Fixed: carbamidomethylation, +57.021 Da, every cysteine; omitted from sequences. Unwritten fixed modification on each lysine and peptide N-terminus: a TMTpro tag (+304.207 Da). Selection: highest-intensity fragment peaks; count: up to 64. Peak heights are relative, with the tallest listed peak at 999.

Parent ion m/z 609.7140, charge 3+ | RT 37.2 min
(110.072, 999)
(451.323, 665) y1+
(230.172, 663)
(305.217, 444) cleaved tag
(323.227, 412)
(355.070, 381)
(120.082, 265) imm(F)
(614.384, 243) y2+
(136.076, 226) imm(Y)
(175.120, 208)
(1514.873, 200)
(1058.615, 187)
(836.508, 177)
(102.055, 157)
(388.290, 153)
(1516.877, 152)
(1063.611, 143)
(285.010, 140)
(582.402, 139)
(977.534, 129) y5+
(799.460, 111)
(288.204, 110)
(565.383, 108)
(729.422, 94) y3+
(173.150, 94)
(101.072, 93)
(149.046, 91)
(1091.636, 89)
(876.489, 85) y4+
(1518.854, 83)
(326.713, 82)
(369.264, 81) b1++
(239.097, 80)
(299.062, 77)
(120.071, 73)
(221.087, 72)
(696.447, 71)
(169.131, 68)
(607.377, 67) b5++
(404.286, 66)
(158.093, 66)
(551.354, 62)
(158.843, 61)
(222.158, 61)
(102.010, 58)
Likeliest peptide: KLTFDYK (high, 99%)
Modifications: only the fixed ones | Calculated mass: 1826.1124 Da | Precursor mass error: +4.3 ppm | Explained intensity: 28% | Bonds covered: 6 of 6 | Protein's organism: Mus musculus

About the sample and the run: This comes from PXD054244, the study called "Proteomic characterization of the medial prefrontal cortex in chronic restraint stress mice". Source organism: Mus musculus. The sample: material: medial prefrontal cortex. Digested with trypsin. The mass spectrometer was Orbitrap Fusion Lumos.